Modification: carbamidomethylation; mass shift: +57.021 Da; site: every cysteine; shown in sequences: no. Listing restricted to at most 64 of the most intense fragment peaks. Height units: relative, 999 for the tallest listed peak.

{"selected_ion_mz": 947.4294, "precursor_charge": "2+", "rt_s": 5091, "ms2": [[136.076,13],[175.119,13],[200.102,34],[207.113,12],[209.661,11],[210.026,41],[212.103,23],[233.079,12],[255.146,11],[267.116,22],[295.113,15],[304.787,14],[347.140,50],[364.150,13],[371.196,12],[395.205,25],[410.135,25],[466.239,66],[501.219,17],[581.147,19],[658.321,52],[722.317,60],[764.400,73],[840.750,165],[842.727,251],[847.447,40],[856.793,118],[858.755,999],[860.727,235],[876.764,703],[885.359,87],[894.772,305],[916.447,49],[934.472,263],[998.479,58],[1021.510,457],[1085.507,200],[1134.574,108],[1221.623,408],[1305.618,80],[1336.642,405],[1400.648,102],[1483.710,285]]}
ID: AQM(+15.99)FDSLSSM(+15.99)ANIAGYR (0.90)
Modifications: oxidation on M3 and oxidation on M10 | Chemical formula: C79H124N22O28S2 | Theoretical neutral mass: 1892.8397 Da | Precursor mass error: +2.4 ppm | Explained intensity: 30% | Cleavages seen: 9 of 16 | Taxon: Chlamydomonas reinhardtii | Measured neutral mass: 1892.844 Da
Matched peaks:
| m/z | ion |
|---|---|
| 136.076 | imm(Y) |
| 175.119 | y1 |
| 200.102 | b2 |
| 347.140 | b3 |
| 395.205 | y3 |
| 466.239 | y4 |
| 764.400 | y7 |
| 847.447 | y8-CH4SO |
| 934.472 | y9-CH4SO |
| 998.479 | y9 |
| 1021.510 | y10-CH4SO |
| 1085.507 | y10 |
| 1221.623 | y12-CH4SO |
| 1400.648 | y13 |

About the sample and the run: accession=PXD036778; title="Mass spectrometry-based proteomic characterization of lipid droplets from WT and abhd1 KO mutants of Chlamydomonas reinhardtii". Organism(s): Chlamydomonas reinhardtii. Lipid droplets were isolated from nitrogen-starved Chlamydomonas reinhardtii wild type and two abhd1 insertional knockout mutants. Label-free proteomics compares the LD protein composition between the mutants and wild type, with three replicates each. Sample conditions: material: isolated lipid droplets; treatment: nitrogen starvation; genotype: abhd1-1 knockout. The protein sample was treated with trypsin for digestion. Tandem mass spectra were obtained on Q Exactive HF.